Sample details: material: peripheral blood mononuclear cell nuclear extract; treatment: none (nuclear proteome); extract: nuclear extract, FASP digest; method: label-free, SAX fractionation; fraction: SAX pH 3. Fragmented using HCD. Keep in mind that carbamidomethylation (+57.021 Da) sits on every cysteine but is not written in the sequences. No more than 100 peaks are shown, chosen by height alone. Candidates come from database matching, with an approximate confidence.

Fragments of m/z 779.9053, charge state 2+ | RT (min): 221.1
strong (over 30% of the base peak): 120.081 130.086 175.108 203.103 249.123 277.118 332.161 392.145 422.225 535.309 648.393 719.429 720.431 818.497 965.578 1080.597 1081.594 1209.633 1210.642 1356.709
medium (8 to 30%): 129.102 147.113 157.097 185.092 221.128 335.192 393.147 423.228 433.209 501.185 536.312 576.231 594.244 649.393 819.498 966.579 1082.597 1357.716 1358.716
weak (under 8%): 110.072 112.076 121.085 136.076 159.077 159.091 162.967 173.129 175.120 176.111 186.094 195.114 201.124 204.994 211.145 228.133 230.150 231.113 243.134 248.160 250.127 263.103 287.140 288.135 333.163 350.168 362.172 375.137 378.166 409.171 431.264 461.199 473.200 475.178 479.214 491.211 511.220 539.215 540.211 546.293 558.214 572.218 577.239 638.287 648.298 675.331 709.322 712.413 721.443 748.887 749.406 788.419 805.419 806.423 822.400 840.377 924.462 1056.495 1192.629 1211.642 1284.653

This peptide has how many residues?
A total of 14 residues.

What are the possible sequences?
TTFEDFVAIISSTK
Confidence: almost certain, 99%

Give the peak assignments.
immonium F: 120.081
immonium F isotope: 121.085
y(1)-18: 129.102
y(1)-17: 130.086
y(1): 147.113
int IS-28: 173.129
a(2): 175.108
a(2) isotope: 176.111
b(2)-18: 185.092
b(2)-18 isotope: 186.094
int IS: 201.124
b(2): 203.103
int TF-28: 221.128
y(2)-18: 230.150
int TF-18: 231.113
y(2): 248.160
int TF: 249.123
int TF isotope: 250.127
int DF: 263.103
int FE: 277.118
b(3)-18: 332.161
b(3)-18 isotope: 333.163
y(3): 335.192
b(3): 350.168
int DFV: 362.172
int TFE: 378.166
int FED: 392.145
int FED isotope: 393.147
y(4): 422.225
y(4) isotope: 423.228
int FVAI: 431.264
int DFVA: 433.209
b(4)-18: 461.199
b(4): 479.214
int EDFV: 491.211
y(5): 535.309
y(5) isotope: 536.312
int FEDF: 539.215
b(5)-18: 576.231
b(5)-18 isotope: 577.239
b(5): 594.244
y(6): 648.393
y(6) isotope: 649.393
y(7): 719.429
y(7) isotope: 720.431
y(8): 818.497
y(8) isotope: 819.498
b(7): 840.377
y(10): 1080.597
y(10) isotope: 1081.594
y(10) 2nd isotope: 1082.597
y(11): 1209.633
y(11) isotope: 1210.642
y(11) 2nd isotope: 1211.642
y(12): 1356.709
y(12) isotope: 1357.716
y(12) 2nd isotope: 1358.716

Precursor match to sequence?
Calculated m/z 779.9036 implies an error of +2.2 ppm.

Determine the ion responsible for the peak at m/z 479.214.
m/z 479.214 is assigned as b(4), that is, the first 4 residues (TTFE), charge 1+.